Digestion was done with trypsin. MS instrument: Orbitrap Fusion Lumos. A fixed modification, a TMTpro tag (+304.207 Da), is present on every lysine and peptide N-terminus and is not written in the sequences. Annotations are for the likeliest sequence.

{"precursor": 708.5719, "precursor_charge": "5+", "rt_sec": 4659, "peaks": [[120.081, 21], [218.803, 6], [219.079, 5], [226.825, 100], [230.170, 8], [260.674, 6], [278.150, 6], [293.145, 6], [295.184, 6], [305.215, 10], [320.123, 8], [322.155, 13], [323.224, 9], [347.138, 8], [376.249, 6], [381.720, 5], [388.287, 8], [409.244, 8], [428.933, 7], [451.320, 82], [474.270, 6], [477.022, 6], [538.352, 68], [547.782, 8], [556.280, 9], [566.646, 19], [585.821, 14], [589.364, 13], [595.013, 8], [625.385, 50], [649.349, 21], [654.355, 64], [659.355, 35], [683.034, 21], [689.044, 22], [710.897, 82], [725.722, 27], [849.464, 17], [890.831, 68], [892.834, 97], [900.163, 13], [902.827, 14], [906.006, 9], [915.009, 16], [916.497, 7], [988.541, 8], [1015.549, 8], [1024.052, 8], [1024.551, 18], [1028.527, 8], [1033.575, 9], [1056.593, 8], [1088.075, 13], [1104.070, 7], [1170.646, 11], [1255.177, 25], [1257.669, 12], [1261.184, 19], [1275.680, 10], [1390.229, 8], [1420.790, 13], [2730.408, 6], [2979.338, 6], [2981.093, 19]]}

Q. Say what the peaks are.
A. 451.320 = y_1+; 538.352 = y_2+; 625.385 = y_3+; 1015.549 = y_7+; 376.249 = b_1+; 649.349 = b_4+; 1033.575 = b_8+; 1170.646 = b_9+; 585.821 = b_9++; 654.355 = b_10++; 1420.790 = b_11+; 710.897 = b_11++; 474.270 = b_11+++; 915.009 = b_15++; 988.541 = b_16++; 659.355 = b_16+++; 1024.052 = b_17++; 683.034 = b_17+++; 1088.075 = b_18++; 725.722 = b_18+++; 260.674 = y_2-H2O++; 916.497 = b_7-H2O+; 849.464 = b_14-H2O++; 906.006 = b_15-H2O++; 219.079 = int M(ox)A; 320.123 = int FGD; 347.138 = int M(ox)AQ; 409.244 = int LPPT; 556.280 = int PPTLM(ox); 120.081 = immonium F; 305.215 = tag ion; 1024.551 = b_17++ isotope

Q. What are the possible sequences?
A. ATGDIATVHHLPPTLM(ox)AQWYFGDASSK
Confidence: 0.99

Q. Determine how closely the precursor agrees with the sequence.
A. The expected m/z is 708.5715, making the error +0.5 ppm.